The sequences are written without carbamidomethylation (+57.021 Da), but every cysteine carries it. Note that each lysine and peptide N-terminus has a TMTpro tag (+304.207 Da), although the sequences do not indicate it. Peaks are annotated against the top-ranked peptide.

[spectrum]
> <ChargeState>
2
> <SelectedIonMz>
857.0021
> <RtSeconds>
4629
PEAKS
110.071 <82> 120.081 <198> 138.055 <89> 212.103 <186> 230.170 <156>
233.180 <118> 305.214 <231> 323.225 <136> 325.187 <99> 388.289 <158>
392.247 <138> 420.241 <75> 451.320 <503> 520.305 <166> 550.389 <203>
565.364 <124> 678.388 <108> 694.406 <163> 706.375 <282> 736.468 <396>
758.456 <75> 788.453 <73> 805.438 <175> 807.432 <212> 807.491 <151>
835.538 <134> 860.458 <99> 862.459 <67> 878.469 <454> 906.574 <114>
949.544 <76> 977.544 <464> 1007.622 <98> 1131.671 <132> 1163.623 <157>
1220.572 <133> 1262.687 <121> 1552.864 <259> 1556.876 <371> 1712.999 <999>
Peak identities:
whole tag	305.214
b1+	392.247
y1+	451.320
b2+	520.305
y2+	550.389
a3+	678.388
y3+	736.468
b4+	807.432
y4+	835.538
b5-H2O+	860.458
b5+	878.469
y5+	906.574
a6+	949.544
b6+	977.544
y6+	1007.622
b7+	1163.623
b8+	1262.687
precursor+	1712.999
Putative IDs:
* SQWTAVWVK, 0.99
Mods: only the fixed ones
Chemical formula: C69[13C]14H127N15[15N]4O19
Calculated mass: 1711.9907 Da
Matched intensity: 59%
Backbone bonds with an ion: 8 of 8
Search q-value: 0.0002
Measured neutral mass: 1711.990 Da
Order taken from the database: none
Probably co-isolated: DATNVGDEGGFAPNILENK, 3+, precursor 857.12. Ions: y2+ 565.364, y3+ 694.406, b5+ 805.438, y4+ 807.491, b6+ 862.459, y7+ 1131.671, b10+ 1220.572

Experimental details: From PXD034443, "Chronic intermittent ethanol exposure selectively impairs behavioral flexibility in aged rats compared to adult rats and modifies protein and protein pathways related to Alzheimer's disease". In terms of species, the sample is from Rattus norvegicus. Sample details: material: hippocampus; time: aged (70 weeks old at start); tmt mix: ethanol gavage and water gavage rats; fraction: 20. Protease: trypsin. Measurements were performed with Q Exactive HF as the instrument.